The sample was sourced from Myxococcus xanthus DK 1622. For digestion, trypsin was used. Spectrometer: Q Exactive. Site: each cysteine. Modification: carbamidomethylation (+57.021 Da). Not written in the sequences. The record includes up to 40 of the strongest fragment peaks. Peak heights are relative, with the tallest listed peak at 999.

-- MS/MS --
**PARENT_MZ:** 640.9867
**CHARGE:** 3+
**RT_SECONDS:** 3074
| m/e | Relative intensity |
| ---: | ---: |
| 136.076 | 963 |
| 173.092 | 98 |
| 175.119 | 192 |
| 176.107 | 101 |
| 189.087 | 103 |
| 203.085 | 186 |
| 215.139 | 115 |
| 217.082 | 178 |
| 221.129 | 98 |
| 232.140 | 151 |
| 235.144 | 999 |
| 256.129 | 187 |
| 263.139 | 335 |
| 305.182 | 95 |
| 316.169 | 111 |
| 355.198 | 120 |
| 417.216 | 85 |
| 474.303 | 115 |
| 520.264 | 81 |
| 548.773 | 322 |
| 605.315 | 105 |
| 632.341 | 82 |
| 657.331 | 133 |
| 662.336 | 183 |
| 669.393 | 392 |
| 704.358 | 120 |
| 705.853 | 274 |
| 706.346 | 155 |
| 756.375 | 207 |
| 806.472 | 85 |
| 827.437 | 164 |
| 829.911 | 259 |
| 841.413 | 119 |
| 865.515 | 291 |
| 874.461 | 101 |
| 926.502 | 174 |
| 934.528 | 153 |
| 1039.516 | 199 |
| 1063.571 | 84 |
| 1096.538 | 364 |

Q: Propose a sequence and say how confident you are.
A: YVFTSGGIGPTHDDVTVR, 99%

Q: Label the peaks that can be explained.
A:
m/z 175.119: y1
m/z 474.303: y4
m/z 704.358: y6
m/z 841.413: y7
m/z 1039.516: y9
m/z 520.264: y9^2
m/z 1096.538: y10
m/z 548.773: y10^2
m/z 605.315: y11^2
m/z 662.336: y13^2
m/z 705.853: y14^2
m/z 756.375: y15^2
m/z 829.911: y16^2
m/z 263.139: b2
m/z 235.144: a2
m/z 189.087: internal TS
m/z 256.129: internal GPT
m/z 136.076: imm Y